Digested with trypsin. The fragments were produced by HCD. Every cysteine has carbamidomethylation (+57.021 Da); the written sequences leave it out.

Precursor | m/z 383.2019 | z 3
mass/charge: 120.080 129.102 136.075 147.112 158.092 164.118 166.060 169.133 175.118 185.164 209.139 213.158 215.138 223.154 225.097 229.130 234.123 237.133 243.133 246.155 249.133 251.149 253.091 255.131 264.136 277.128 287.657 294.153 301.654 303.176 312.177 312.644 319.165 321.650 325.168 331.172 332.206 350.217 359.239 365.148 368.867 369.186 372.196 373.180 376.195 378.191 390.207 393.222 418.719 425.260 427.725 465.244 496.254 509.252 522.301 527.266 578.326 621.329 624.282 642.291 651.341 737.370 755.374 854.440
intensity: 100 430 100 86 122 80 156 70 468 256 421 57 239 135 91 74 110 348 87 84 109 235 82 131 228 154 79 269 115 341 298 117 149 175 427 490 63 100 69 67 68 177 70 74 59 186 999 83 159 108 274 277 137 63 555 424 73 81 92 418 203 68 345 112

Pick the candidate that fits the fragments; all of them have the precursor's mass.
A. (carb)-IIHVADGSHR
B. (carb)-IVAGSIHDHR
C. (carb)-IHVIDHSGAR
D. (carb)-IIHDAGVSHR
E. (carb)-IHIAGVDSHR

Option C. b and y ions matched: 6 for A, 4 for B, 16 for C, 4 for D and 7 for E.

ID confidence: 99%
Matched peaks:
m/z 390.207: y4
m/z 331.172: y9 3+
m/z 175.118: y1
m/z 129.102: a1
m/z 527.266: y5
m/z 209.139: HV-CO internal
m/z 642.291: y6
m/z 237.133: HV internal
m/z 755.374: y7
m/z 303.176: y3
m/z 465.244: HVID internal
m/z 427.725: y8 2+
m/z 294.153: b2
m/z 185.164: VI-CO internal
m/z 264.136: y5 2+
m/z 378.191: y7 2+
m/z 369.186: y7-H2O 2+
m/z 321.650: y6 2+
m/z 418.719: y8-H2O 2+
m/z 496.254: y9 2+
m/z 255.131: y5-H2O 2+
m/z 158.092: y1-NH3
m/z 312.644: y6-H2O 2+
m/z 854.440: y8
m/z 350.217: HVI internal
m/z 624.282: y6-H2O
m/z 225.097: HS internal
m/z 246.155: y2
m/z 393.222: b3
m/z 253.091: DH internal
m/z 621.329: b5
m/z 373.180: y4-NH3
m/z 229.130: y2-NH3
m/z 372.196: y4-H2O
m/z 737.370: y7-H2O
m/z 509.252: y5-H2O
m/z 213.158: VI internal